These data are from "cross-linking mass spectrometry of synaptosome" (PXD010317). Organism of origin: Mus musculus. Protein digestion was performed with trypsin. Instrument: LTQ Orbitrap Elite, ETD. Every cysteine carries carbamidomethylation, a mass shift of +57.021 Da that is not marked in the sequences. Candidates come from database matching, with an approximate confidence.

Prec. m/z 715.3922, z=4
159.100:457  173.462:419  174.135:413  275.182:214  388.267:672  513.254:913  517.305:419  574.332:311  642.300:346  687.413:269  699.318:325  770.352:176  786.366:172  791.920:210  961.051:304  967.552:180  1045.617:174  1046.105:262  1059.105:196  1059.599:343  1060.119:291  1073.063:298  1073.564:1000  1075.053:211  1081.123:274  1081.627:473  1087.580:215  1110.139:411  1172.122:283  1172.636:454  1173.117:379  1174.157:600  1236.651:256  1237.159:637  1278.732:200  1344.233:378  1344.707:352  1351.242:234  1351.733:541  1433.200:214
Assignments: 159.10 [z1 +R] | 513.25 [z4 +EPQ] | 642.30 [z5 +E] | 699.32 [z6 +G] | 770.35 [z7 +A] | 1172.12 [z24²⁺] | 1236.65 [z25²⁺ +E] | 174.14 [c1 +R] | 275.18 [c2 +T] | 388.27 [c3 +I] | 517.31 [c4 +E] | 574.33 [c5 +G] | 687.41 [c6 +L] | 1278.73 [c12] | 1045.62 [c21²⁺] | 1081.12 [c22²⁺ +A] | 1174.16 [c24²⁺ +GE] | 1351.24 [c27²⁺ +EPQ] | 1081.63 [c22²⁺ isotope] | 1237.16 [z25²⁺ isotope] | 1351.73 [c27²⁺ isotope]
Match: RTIEGLRGPPPSGIATLVSGIAGEEPQR (0.90)
Mods: none
Calculated monoisotopic mass: 2857.5410 Da
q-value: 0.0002
From protein: Dynactin subunit 1 (Dctn1, O08788)
Position in protein: 1043-1070
Taxon: Mus musculus
Measured neutral mass: 2857.540 Da
Residues whose order the peaks leave open: R7-S12, G13-I21, E25-Q27